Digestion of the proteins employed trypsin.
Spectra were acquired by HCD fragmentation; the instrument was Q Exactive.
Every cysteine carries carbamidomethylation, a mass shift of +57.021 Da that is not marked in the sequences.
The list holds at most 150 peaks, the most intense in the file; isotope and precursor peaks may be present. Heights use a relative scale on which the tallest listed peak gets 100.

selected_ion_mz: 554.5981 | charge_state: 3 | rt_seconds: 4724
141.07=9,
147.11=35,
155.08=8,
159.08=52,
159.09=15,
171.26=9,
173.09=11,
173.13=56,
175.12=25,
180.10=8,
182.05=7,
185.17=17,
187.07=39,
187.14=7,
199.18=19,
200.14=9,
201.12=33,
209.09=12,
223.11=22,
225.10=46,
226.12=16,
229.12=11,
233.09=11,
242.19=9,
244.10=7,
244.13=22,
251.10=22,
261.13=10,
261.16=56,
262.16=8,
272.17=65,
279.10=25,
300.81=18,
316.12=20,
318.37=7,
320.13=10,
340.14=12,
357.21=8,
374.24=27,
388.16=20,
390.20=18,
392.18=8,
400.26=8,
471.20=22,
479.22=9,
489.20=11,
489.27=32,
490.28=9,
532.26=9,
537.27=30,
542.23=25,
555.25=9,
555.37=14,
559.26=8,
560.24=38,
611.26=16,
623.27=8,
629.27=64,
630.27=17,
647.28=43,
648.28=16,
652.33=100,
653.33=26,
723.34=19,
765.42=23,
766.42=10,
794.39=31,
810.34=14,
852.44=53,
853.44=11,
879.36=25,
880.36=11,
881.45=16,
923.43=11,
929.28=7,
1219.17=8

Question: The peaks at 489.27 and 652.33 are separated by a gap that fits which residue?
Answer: Observed difference: 163.06. Matching residue: tyrosine (Y). Residue mass: 163.06.

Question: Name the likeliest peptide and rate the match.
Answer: HSYTASYSIYDLNK
Probability correct: 99%

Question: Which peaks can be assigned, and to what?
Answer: 141.07 int(AS-H2O), 147.11 y1+, 155.08 int(TA-H2O), 159.08 int(AS), 173.09 int(TA), 173.13 int(SI-CO), 201.12 int(SI), 223.11 int(SY-CO), 225.10 b2+, 229.12 int(DL), 233.09 int(SY-H2O), 244.13 y2-NH3+, 251.10 int(SY), 261.16 y2+, 262.16 y2+ isotope, 279.10 int(YD), 357.21 y3-NH3+, 374.24 y3+, 388.16 b3+, 392.18 int(IYD), 471.20 b4-H2O+, 479.22 int(SIYD), 489.27 y4+, 490.28 y4+ isotope, 542.23 b5-H2O+, 560.24 b5+, 629.27 b6-H2O+, 630.27 b6-H2O+ isotope, 647.28 b6+, 648.28 b6+ isotope, 652.33 y5+, 653.33 y5+ isotope, 765.42 y6+, 766.42 y6+ isotope, 810.34 b7+, 852.44 y7+, 879.36 b8-H2O+

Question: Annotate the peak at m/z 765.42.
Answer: It is y6+ at m/z 765.42: the last 6 residues (IYDLNK), charge 1+.